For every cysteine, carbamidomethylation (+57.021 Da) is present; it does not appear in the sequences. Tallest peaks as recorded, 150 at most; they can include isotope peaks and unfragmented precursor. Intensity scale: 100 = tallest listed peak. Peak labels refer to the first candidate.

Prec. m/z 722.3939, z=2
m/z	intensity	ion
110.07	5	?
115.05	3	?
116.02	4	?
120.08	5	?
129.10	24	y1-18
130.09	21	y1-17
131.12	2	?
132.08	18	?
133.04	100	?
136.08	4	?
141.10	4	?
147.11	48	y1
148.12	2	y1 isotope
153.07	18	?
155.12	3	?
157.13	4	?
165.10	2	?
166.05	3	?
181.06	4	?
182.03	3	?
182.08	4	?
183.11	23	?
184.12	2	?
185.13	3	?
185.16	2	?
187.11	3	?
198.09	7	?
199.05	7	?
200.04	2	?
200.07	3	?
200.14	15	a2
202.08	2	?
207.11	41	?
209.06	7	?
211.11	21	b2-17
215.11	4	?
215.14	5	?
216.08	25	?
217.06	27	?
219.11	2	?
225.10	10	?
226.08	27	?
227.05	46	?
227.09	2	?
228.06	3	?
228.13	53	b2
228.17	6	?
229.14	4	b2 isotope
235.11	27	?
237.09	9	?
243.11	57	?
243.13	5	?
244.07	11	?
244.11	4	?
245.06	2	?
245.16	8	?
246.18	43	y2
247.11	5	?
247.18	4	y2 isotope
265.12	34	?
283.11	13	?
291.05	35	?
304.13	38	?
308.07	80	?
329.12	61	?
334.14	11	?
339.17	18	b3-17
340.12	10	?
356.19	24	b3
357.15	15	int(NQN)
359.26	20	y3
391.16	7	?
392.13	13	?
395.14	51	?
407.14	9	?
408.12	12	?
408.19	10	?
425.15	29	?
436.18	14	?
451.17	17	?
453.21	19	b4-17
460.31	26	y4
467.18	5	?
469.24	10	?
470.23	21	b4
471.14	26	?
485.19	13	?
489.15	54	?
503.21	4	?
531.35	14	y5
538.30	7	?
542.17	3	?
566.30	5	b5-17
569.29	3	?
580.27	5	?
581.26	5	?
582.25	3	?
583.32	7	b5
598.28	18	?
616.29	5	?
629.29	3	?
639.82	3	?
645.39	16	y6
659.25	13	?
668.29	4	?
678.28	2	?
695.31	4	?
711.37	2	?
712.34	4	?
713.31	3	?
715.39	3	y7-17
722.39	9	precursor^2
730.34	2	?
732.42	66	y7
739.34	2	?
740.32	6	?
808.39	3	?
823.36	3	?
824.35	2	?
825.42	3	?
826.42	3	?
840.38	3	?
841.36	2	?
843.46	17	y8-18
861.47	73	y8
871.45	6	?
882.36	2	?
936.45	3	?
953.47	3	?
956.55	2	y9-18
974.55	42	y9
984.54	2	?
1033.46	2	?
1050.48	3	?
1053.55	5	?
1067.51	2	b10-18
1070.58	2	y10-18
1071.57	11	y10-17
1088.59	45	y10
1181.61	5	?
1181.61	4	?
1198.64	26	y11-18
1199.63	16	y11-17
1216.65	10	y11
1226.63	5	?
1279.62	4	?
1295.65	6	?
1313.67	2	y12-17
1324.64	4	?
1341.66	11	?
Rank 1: INQNLESNATIVK
Estimated probability: 0.99
Modifications: none
Calculated mass: 1442.7729 Da
Intensity explained: 36%
Backbone bonds with an ion: 11 of 12
Order not fixed by the main ion series: I1-N2

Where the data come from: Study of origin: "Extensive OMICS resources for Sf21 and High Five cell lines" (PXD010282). Species listed for the study: Spodoptera frugiperda and Trichoplusia ni. Experimental condition: strain: Sf21; material: cells; extract: tryptic peptides, high pH reversed-phase prefractionated; method: MaxQuant Andromeda peak list, HCD FTMS. Digestion was done with trypsin. Fragment m/z values are singly charged equivalents where a charge could be assigned, and as recorded otherwise.